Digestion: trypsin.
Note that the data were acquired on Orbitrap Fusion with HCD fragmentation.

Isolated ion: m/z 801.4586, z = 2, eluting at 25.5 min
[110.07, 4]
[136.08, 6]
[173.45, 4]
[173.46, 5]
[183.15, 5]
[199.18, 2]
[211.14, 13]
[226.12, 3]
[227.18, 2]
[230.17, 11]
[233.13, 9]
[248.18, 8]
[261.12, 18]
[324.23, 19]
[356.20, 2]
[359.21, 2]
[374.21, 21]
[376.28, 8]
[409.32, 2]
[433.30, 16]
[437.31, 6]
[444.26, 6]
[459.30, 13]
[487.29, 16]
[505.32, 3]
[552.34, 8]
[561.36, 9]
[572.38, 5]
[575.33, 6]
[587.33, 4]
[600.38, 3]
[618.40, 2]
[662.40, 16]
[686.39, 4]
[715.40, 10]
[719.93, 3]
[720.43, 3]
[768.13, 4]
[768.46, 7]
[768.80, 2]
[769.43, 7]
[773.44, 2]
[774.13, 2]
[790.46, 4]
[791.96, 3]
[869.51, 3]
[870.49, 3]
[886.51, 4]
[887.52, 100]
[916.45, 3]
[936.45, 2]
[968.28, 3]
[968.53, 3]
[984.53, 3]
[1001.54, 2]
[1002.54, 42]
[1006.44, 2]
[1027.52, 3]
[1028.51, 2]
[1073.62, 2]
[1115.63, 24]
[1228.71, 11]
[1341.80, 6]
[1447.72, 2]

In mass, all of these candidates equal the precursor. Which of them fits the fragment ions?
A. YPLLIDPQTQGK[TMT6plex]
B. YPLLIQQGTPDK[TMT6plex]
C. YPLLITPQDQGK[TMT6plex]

Option: A; peptide: YPLLIDPQTQGK[TMT6plex]. A count of matched b and y ions gives 17 for A, 10 for B and 12 for C.

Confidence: high
Assigned peaks:
- 887.52: y6
- 1002.54: y7
- 1115.63: y8
- 374.21: b3
- 324.23: internal PLL
- 261.12: b2
- 487.29: b4
- 662.40: y4
- 433.30: y2
- 211.14: internal PL
- 459.30: a4
- 230.17: whole tag
- 1228.71: y9
- 715.40: b6
- 561.36: y3
- 233.13: a2
- 376.28: y1
- 552.34: internal PLLID
- 1341.80: y10
- 444.26: y6^2
- 437.31: internal PLLI
- 136.08: Imm-Y
- 183.15: internal PL-CO
- 572.38: a5
- 790.46: y5
- 870.49: y6-NH3
- 600.38: b5
- 720.43: y11^2 iso1
- 869.51: y6-H2O
- 226.12: internal PQ
- 984.53: y7-H2O
- 719.93: y11^2
- 227.18: internal LL
- 199.18: internal LL-CO
- 356.20: b3-H2O
- 773.44: y5-NH3